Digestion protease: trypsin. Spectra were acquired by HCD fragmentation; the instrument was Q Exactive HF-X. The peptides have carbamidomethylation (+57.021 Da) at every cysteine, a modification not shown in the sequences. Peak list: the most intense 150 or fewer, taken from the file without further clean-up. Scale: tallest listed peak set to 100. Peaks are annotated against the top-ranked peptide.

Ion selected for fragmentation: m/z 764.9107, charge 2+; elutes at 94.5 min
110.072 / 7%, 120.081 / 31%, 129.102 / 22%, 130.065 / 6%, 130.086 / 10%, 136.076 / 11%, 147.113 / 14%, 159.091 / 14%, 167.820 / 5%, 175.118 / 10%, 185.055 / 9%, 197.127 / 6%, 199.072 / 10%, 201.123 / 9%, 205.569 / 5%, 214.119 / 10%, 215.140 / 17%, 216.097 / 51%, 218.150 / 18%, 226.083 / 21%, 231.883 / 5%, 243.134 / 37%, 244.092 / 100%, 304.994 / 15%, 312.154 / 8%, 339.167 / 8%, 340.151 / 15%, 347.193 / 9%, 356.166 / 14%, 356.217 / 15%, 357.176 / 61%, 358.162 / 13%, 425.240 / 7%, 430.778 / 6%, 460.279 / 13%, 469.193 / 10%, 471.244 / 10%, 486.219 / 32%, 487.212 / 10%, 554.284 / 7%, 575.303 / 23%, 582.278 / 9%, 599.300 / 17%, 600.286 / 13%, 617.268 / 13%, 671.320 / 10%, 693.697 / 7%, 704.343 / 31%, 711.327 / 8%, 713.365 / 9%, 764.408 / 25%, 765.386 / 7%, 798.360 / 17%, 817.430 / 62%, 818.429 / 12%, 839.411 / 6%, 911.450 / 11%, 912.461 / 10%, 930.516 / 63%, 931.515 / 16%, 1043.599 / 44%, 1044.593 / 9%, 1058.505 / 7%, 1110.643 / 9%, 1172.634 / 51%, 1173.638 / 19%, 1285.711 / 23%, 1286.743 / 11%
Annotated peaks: b2 at 244.092; y8 at 930.516; y7 at 817.430; b3 at 357.176; y10 at 1172.634; a2 at 216.097; y9 at 1043.599; int. EL at 243.134; b4 at 486.219; y6 at 704.343; y5 at 575.303; y11 at 1285.711; y1-H2O at 129.102; b2-H2O at 226.083; y10 13C at 1173.638; y2 at 218.150; b5 at 599.300; int. EL-CO at 215.140; y8 13C at 931.515; int. LEL at 356.217; b3-NH3 at 340.151; y1 at 147.113; int. LED at 358.162; y4 at 460.279; y7 13C at 818.429; int. LLED at 471.244; b4-NH3 at 469.193; y1-NH3 at 130.086; b5-NH3 at 582.278; y9 13C at 1044.593; y2-NH3 at 201.123; y3 at 347.193; b3-H2O at 339.167
Proposed peptide: NELELLLEDLEAK
Reliability: confident, 99%
Modifications: none
Precursor error: +2.4 ppm
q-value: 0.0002
Order not fixed by the main ion series: N1-E2